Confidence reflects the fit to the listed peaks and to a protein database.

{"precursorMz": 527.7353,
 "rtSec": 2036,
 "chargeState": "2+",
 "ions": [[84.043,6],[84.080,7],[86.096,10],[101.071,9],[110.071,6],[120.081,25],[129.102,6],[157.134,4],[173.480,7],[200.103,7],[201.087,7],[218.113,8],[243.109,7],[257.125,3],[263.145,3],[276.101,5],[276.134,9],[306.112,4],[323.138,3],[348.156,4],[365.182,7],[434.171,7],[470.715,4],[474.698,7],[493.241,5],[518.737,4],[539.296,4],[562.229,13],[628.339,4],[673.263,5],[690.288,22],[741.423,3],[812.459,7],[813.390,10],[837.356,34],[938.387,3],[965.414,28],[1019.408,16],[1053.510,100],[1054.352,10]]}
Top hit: SAM(+15.99)QQQFQA
Posterior probability: 0.99
Mods: oxidation on M3; Elemental formula: C43H67N13O16S; Precursor mass error: +1.0 ppm; Matched intensity: 47%; Cleavages seen: 6 of 8; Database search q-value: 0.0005; Source protein: Mediator of RNA polymerase II transcription subunit 15 (MED15, Q96RN5); Organism: Homo sapiens; Residues the ladder does not order: S1-M3
Annotation:
- imm(Q), 101.071
- imm(F), 120.081
- y2-H2O, 200.103
- y2-NH3, 201.087
- y2, 218.113
- internal QQ, 257.125
- internal M(+15.99)Q, 276.101
- internal QF, 276.134
- b3, 306.112
- y3-NH3, 348.156
- y3, 365.182
- b4, 434.171
- y4, 493.241
- b5, 562.229
- b6-NH3, 673.263
- b6, 690.288
- b7, 837.356
- b8, 965.414

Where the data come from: Organism(s): Homo sapiens. Conditions of this sample: run type: fraction series; strain: SK-N-MC expressing HLA-A*02:01; material: cells; health: Ewing sarcoma; treatment: untreated; extract: HLA class I peptides (bb7.2 immunoprecipitation); fraction: 2. Was there a digestion step? No, the peptides were measured without protease treatment. The instrument used was Orbitrap Fusion.